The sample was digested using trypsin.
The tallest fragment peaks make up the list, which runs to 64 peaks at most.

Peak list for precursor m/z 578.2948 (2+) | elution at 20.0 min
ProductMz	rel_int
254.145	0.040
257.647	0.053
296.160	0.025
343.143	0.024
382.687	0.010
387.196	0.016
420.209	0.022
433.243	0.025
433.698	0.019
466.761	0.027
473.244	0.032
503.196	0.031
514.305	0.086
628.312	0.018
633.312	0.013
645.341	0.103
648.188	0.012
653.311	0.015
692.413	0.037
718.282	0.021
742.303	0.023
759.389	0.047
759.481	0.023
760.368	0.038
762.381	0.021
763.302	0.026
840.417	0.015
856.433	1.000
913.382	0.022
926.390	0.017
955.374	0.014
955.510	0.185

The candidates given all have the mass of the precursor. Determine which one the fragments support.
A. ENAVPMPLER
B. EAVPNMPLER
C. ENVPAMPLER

Candidate B: EAVPNMPLER. Counting the matched b and y ions gives 2 for A, 5 for B and 2 for C.

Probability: 99%
Interpreted peaks: 514.305 is y4, 645.341 is y5 +M, 759.389 is y6 +N, 856.433 is y7 +P, 955.510 is y8 +V, 628.312 is y5-NH3, 420.209 is y7-NH3++, 343.143 is internal PNM